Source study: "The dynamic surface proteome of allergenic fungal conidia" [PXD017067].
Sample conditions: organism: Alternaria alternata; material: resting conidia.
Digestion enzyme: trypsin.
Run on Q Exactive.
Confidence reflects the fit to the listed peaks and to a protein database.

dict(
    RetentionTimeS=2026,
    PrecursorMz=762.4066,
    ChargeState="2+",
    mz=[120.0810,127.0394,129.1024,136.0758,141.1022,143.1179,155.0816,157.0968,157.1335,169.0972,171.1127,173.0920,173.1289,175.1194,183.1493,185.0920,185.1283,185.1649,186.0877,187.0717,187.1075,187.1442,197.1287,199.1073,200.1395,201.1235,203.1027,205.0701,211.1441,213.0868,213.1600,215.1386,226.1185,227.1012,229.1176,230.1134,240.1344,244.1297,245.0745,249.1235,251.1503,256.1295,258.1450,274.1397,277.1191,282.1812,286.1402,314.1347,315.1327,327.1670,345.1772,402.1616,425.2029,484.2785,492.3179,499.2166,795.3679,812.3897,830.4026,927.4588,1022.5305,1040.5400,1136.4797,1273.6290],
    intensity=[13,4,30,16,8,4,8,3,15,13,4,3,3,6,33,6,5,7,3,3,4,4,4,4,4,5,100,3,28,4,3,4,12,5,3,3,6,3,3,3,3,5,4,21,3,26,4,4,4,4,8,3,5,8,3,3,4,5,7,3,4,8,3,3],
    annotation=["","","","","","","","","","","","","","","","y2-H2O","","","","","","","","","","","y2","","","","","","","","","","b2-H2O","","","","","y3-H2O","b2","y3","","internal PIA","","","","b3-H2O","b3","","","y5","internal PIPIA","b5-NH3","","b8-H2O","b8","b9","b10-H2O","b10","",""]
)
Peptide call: EKSNGQSVPIPIAPS
Conf.: 99%
Mods: none
Theoretical neutral mass: 1522.7991 Da
Precursor mass error: -0.3 ppm
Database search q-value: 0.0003
Precursor neutral mass: 1522.799 Da